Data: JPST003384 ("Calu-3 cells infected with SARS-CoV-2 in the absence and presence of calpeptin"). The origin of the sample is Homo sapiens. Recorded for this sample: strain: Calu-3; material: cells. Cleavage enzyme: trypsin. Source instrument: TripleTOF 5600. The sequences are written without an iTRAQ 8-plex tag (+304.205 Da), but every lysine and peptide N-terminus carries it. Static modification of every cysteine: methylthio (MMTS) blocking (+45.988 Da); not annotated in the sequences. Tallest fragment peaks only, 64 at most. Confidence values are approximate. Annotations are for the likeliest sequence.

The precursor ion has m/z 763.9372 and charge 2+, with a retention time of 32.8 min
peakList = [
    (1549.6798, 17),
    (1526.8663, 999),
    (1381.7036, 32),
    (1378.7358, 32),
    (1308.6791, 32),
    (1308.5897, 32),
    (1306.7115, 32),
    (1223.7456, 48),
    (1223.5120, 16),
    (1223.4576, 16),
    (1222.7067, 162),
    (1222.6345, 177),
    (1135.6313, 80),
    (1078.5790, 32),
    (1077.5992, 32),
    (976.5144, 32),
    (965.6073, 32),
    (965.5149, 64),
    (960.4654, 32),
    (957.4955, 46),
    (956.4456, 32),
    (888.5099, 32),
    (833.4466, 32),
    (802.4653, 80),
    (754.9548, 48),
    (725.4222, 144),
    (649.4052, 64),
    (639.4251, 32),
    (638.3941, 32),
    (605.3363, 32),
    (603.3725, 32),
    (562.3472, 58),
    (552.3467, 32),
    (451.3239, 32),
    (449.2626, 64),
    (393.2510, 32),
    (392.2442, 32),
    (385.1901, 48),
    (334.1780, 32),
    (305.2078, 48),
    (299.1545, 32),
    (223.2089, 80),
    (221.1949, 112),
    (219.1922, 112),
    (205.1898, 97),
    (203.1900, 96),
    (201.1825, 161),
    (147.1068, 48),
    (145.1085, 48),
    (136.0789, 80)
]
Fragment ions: y1+ 451.3239; y4+ 802.4653; y5+ 965.5149; y7+ 1135.6313; b1+ 392.2442; b2+ 449.2626; b3+ 562.3472; b4+ 725.4222; b6-H2O+ 957.4955; precursor+ 1526.8663
Interpretation: SGLYYSTK
How sure: firm, 98%
Modifications: only the fixed ones
Elemental formula: C56[13C]14H111N15[15N]2O20
Mass error: -0.2 ppm
Intensity explained: 43%
Backbone bonds with an ion: 5 of 7
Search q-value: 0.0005
Protein: Growth factor receptor-bound protein 7 (GRB7, Q14451)
Protein's organism: Homo sapiens
Precursor neutral mass: 1525.860 Da
Order not shown by the fragments: Y5-T7